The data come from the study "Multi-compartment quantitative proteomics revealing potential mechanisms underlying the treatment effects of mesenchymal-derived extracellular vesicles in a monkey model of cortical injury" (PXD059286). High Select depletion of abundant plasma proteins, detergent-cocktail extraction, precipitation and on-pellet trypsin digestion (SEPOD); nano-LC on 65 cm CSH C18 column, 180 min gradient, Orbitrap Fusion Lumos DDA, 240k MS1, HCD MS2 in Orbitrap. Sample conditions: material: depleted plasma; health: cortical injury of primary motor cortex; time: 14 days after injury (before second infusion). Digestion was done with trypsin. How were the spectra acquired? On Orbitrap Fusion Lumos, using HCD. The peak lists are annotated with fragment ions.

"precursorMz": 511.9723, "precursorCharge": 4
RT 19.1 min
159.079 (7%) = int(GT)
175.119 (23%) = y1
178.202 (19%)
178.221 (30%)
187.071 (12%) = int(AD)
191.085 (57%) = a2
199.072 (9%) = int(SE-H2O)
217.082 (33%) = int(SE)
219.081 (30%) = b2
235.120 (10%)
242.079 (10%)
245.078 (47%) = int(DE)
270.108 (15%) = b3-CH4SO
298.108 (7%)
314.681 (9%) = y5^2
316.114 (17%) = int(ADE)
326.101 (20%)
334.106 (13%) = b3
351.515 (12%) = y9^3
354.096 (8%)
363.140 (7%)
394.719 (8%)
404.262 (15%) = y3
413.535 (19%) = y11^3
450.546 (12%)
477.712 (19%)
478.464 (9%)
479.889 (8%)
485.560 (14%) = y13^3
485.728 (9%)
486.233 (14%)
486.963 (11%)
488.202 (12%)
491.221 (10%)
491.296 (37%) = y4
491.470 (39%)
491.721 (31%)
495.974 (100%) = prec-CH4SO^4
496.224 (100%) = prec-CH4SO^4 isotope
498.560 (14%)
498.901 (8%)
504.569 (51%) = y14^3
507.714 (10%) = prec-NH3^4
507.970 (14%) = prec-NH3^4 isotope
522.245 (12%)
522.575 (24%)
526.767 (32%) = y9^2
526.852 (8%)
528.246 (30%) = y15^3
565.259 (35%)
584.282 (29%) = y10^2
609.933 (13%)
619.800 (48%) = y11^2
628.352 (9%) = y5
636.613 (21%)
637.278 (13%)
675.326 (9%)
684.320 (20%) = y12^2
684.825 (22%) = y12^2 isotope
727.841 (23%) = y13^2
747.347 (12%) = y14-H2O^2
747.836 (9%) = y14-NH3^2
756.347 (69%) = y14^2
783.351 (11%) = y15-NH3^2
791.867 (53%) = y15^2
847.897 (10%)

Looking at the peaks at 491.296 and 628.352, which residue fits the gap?
The separation is 137.056, consistent with histidine (H) at residue mass 137.059.

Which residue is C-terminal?
Arginine (R).

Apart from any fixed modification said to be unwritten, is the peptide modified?
Yes. To report: oxidation on M1.

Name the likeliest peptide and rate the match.
#1 M[+15.9949]ADEAGSEADHEGTHSTKR [0.99]

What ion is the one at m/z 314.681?
The ion y5^2 gives the peak at m/z 314.681; it corresponds to the last 5 residues (HSTKR), charge 2+.

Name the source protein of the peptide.
Fibrinogen alpha chain (EGK_16176, G7MS63), residues 583 to 601; it is shared, with other genes numbering 1.